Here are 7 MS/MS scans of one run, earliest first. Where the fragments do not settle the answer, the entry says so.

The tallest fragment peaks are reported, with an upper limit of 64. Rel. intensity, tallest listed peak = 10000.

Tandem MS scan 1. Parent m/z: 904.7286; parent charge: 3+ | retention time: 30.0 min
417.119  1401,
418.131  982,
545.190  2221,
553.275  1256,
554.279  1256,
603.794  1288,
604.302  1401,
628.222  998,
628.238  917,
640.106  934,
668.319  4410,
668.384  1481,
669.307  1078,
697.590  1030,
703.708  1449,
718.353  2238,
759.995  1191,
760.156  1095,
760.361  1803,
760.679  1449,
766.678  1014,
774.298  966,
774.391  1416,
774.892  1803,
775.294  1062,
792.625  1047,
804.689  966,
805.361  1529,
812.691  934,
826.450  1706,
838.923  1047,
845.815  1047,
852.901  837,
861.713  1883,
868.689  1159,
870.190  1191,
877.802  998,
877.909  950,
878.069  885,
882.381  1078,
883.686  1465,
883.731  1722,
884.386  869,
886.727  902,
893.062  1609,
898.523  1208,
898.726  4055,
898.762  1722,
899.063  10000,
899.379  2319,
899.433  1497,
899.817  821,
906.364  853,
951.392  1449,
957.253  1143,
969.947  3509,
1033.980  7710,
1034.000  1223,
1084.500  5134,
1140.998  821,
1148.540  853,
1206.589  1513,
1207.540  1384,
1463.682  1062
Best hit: N[Deamidated]GEDQTQDM[Oxidation]ELVETRPSGDGNFQK
Probability: 0.85
Other candidates: another sequence or form (0.15)
Mods: deamidation on N1 and oxidation on M9
Explained intensity: 48%
Residues whose order the peaks leave open: N1-D4, D8-M9, L11-V12, P16-K24
What each peak is:
899.063: parent-NH3+++
1033.980: y18++
1084.500: y19++
668.319: y12++
898.726: parent-H2O+++
969.947: y17++
545.190: b5
774.892: y14++ iso1
1206.589: y11
774.391: y14++
417.119: b4
604.302: y11++ iso1
603.794: y11++
553.275: y10++
882.381: b15++
838.923: y15++
628.222: b6-H2O
774.298: b7
1148.540: y20++

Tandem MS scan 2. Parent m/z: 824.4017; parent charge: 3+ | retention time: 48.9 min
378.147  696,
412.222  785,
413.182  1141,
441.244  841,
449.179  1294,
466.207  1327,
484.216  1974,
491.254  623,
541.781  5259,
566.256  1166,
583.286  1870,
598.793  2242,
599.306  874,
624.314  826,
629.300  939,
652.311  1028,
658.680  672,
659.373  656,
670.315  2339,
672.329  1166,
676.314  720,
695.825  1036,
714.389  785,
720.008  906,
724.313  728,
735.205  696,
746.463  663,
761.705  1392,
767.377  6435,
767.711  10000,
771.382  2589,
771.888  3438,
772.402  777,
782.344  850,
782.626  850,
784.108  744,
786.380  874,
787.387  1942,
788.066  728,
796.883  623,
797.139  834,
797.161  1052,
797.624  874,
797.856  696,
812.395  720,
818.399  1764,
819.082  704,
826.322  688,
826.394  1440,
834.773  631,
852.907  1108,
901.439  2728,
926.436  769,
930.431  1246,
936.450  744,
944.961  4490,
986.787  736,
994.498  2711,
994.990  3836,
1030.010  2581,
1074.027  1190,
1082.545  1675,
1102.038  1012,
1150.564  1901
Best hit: [Carbamidomethyl]-GGPGSAVSPYPTFNPSSDVEALHK
Probability: 0.30
Other candidates: another sequence or form (0.70)
What each peak is:
767.377: b9
541.781: y10++
944.961: y17++
771.888: y14++ iso1
901.439: y16++
994.498: y18++
771.382: y14++
1030.010: y19++
670.315: b8
598.793: y11++
484.216: b6
1150.564: y22++
583.286: b7
818.399: parent-H2O+++
1082.545: y10
466.207: b6-H2O
930.431: b10
672.329: y12++
413.182: b5
852.907: y15++
652.311: b8-H2O
1102.038: y21++
412.222: int(PGSAV)
936.450: y17-NH3++

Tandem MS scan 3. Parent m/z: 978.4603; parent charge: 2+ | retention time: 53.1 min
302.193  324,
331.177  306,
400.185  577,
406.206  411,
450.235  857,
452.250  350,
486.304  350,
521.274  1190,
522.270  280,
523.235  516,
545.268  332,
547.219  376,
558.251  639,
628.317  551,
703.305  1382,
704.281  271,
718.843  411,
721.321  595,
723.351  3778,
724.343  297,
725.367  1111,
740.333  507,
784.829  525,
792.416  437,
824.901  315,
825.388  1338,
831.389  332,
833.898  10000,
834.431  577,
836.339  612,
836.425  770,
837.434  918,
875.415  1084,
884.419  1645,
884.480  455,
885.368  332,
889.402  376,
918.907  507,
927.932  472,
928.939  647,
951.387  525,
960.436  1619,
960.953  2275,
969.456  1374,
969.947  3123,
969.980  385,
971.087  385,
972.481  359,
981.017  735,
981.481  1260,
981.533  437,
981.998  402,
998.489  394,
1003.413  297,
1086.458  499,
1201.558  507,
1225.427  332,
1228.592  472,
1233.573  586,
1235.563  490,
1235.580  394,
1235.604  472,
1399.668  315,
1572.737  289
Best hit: TSTPNGYDNGIIWATW[Dioxidation]K
Probability: 0.40
Other candidates: TSTPNGYDNGIIW[Dioxidation]ATWK (0.40); another sequence or form (0.20)
What each peak is (top candidate):
833.898: y14++
723.351: y5
969.947: parent-NH3++
884.419: y15++
703.305: b7-H2O
969.456: parent-H2O++
825.388: y14-NH3++
875.415: y15-H2O++
836.425: y6
558.251: b6
836.339: b8
721.321: b7
1233.573: b12
400.185: int(STPN)
927.932: y16++
1235.604: y10
824.901: y14-H2O++
704.281: b7-NH3

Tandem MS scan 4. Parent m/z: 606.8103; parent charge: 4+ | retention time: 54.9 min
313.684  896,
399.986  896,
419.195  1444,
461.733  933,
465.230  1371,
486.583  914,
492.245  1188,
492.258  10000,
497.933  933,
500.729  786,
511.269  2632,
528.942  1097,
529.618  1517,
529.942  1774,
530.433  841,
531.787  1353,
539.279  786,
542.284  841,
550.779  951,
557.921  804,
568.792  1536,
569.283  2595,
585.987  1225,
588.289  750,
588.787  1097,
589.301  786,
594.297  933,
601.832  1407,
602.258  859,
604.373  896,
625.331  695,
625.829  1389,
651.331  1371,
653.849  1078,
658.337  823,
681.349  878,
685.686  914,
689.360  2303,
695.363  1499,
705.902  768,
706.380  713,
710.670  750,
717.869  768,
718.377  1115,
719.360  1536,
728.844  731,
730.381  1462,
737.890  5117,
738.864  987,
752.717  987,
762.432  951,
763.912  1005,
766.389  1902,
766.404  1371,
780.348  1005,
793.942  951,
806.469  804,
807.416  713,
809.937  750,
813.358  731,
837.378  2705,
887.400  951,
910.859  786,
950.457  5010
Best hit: AVEH[Carbamidomethyl]LDDLPGALSELSDLHAHK
Probability: 0.15
Other candidates: [Carbamidomethyl]-AVEHLDDLPGALSELSDLHAHK (0.15); another sequence or form (0.70)
What each peak is (top candidate):
492.258: y14+++
737.890: y14++
950.457: b8
837.378: b7
689.360: y13++
568.792: y10++
419.195: b7++
588.289: b11++
807.416: y7
625.331: y11++

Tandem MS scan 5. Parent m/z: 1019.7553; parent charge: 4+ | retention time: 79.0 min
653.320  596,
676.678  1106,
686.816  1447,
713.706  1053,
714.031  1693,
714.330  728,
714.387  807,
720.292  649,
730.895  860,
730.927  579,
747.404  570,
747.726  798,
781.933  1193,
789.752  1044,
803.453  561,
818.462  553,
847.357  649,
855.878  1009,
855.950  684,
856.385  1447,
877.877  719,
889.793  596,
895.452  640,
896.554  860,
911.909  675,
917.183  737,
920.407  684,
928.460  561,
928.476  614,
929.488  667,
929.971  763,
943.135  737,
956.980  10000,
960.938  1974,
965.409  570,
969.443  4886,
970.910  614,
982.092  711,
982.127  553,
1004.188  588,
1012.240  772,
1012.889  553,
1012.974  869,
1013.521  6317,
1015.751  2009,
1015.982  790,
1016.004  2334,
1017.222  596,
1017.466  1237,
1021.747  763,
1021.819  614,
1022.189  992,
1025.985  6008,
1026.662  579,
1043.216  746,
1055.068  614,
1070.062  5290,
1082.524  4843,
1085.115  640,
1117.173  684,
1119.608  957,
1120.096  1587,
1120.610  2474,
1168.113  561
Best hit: DLM[Oxidation]DDLKSELSGNFEQVILGMM[Dioxidation]TPTVLYDVQELRK
Probability: 0.20
Other candidates: DLM[Oxidation]DDLKSELSGNFEQVILGM[Dioxidation]MTPTVLYDVQELRK (0.15); another sequence or form (0.65)
What each peak is (top candidate):
956.980: y16++
1013.521: y17++
1025.985: b18++
1070.062: y18++
969.443: b17++
1082.524: b19++
960.938: b17-NH3++
856.385: b15++ iso1
1017.466: b18-NH3++
713.706: y18+++
855.878: b15++
1119.608: y19++
847.357: b15-NH3++
928.476: y15++

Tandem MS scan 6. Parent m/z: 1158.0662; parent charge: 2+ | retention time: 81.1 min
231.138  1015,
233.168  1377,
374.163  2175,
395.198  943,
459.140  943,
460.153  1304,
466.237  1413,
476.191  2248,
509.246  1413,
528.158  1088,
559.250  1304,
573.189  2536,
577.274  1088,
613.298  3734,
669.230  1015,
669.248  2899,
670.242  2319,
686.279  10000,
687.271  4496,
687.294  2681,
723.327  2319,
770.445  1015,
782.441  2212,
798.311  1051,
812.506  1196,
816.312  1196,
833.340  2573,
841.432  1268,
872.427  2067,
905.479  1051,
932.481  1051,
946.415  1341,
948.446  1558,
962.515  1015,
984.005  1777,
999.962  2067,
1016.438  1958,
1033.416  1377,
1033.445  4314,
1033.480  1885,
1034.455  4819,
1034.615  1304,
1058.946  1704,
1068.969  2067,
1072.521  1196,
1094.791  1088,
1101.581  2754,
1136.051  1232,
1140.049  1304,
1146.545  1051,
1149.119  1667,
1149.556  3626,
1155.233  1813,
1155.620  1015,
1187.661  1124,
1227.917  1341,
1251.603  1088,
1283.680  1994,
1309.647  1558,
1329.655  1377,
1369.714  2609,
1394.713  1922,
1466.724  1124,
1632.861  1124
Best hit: NN[Deamidated]NDNIFLSPLSISTAFAM[Oxidation]TK
Probability: 0.60
Other candidates: N[Deamidated]NNDNIFLSPLSISTAFAM[Oxidation]TK (0.20); NNN[Deamidated]DNIFLSPLSISTAFAM[Oxidation]TK (0.15)
Source protein: Antithrombin-III (SERPINC1, P41361)
Location: 104-124
Organism: Bos taurus
What each peak is (top candidate):
686.279: b6
1034.455: b9 iso1
1033.445: b9
613.298: y5
1149.556: parent-NH3++
669.248: b6-NH3
1369.714: y13
833.340: b7
573.189: b5
872.427: y8
1016.438: b9-NH3
466.237: y4
946.415: b8
816.312: b7-NH3
1072.521: y10
231.138: y2-NH3
395.198: y3
459.140: b4

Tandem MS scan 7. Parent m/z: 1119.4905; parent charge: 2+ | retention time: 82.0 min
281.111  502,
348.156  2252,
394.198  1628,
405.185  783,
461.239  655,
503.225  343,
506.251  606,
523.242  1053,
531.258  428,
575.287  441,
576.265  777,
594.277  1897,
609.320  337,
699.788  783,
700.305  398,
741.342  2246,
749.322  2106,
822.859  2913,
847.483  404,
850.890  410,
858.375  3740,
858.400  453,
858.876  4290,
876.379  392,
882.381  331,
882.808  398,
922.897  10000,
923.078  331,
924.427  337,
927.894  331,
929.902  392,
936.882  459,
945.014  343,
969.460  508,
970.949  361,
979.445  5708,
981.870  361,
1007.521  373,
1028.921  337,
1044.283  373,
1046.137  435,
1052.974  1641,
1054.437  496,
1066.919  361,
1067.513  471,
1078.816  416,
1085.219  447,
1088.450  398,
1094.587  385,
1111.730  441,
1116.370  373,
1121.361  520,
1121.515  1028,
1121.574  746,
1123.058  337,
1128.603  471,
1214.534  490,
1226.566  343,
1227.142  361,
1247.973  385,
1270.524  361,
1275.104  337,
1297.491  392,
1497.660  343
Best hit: TVGM[Oxidation]VAGDEETYEVFAELFD
Probability: 0.90
Mods: oxidation on M4
Explained intensity: 28%
Residues whose order the peaks leave open: T1-M4, V5-A6, G7-E9, E10-Y12, E13-V14, F19-D20
What each peak is:
858.375: b9-H2O
348.156: int(FAE)
741.342: y6
594.277: y5
394.198: y3
523.242: y4
405.185: b4
576.265: y5-H2O
461.239: int(FAEL)
969.460: y8
281.111: y2
575.287: b6
1088.450: b11-H2O
876.379: b9
1497.660: b14

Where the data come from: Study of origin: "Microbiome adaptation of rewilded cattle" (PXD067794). The sample comes from Bos taurus. Experimental condition: material: feces; setting: rewilded free-ranging herd, forest and coastal foraging; extract: microbial cell protein, in-gel tryptic digest. Proteins were proteolysed with trypsin. Source instrument: timsTOF Pro.